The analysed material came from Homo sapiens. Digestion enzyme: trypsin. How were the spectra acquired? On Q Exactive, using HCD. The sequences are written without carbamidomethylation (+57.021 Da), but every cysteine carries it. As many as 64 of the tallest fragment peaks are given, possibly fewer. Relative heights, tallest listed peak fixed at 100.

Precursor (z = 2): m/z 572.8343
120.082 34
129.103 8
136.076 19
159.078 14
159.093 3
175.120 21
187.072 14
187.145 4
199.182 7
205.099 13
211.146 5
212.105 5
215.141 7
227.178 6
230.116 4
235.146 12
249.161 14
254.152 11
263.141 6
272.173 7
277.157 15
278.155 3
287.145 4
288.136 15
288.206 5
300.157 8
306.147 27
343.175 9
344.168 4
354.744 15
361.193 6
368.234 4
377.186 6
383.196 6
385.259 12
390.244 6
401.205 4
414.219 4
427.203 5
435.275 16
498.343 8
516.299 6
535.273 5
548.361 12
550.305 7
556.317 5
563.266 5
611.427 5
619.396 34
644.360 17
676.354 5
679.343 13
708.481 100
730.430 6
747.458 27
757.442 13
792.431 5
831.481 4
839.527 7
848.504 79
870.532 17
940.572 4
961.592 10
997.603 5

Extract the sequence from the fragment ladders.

Neutral mass 1143.654 Da (precursor m/z 572.8343, 2+).

We read the y series from the C-terminus, starting from water plus a proton (19.018):
y1 175.120: +156.102 = R
y2 288.206: +113.086 = L/I
y3 385.259: +97.053 = P
y4 498.343: +113.084 = L/I
y5 611.427: +113.084 = L/I
y6 708.481: +97.054 = P
y7 839.527: +131.046 = M
y8 940.572: +101.045 = T
y9 997.603: +57.031 = G
Last y ion to whole peptide (MH+): 147.06 = F

With a proton (1.007) as the starting point, the b ladder from the N-terminus reads:
b2 205.099: +204.092 = a gap that could be F + G
b3 306.147: +101.048 = T

Peptide matched to the spectrum: FGTMPLLPIR, computed mass 1143.647 Da. Telling L from I takes more than these masses.

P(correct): 99%
Fragment ions: 708.481 y6 | 120.082 imm(F) | 306.147 b3 | 175.120 y1 | 354.744 y6^2 | 288.136 b3-H2O | 205.099 b2 | 385.259 y3 | 498.343 y4 | 839.527 y7 | 288.206 y2 | 997.603 y9 | 611.427 y5 | 368.234 y3-NH3 | 940.572 y8 | 278.155 a3